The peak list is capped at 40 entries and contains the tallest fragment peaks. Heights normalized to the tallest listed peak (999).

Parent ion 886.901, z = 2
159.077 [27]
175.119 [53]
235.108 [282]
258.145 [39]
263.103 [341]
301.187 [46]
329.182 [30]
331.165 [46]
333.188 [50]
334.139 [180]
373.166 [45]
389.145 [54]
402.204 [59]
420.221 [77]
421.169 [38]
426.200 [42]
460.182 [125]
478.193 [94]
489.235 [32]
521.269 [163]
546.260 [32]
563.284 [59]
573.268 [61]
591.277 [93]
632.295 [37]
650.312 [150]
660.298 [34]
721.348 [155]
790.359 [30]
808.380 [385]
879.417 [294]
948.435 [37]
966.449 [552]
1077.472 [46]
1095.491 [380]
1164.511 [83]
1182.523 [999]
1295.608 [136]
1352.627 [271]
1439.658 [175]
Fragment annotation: 175.119 y(1) | 333.188 y(3) | 420.221 y(4) | 521.269 y(5) | 650.312 y(6) | 721.348 y(7) | 808.380 y(8) | 879.417 y(9) | 966.449 y(10) | 1095.491 y(11) | 1182.523 y(12) | 1295.608 y(13) | 1352.627 y(14) | 1439.658 y(15) | 263.103 b(2) | 334.139 b(3) | 421.169 b(4) | 478.193 b(5) | 591.277 b(6) | 632.295 y(6)-H2O | 948.435 y(10)-H2O | 1077.472 y(11)-H2O | 1164.511 y(12)-H2O | 460.182 b(5)-H2O | 573.268 b(6)-H2O | 660.298 b(7)-H2O | 235.108 a(2) | 563.284 a(6) | 159.077 int(AS) | 258.145 int(SGL) | 329.182 int(ASGL)
Matches:
  DFASGLSESASAETSSAR | 99%
Chemical formula: C71H113N21O32; Cleavages seen: 15 of 17; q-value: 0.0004; Precursor neutral mass: 1771.787 Da

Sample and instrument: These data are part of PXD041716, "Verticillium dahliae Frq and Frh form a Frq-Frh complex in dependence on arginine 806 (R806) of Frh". Species of origin: Verticillium dahliae JR2. Recorded for this sample: strain: JR2; material: mycelium; medium: simulated xylem medium; time: 2 days; extract: GFP pull-down eluate. The digestion used trypsin. Acquisition instrument: Q Exactive HF. The peak lists were processed by MaxQuant, which moves fragments of known charge to their 1+ m/z.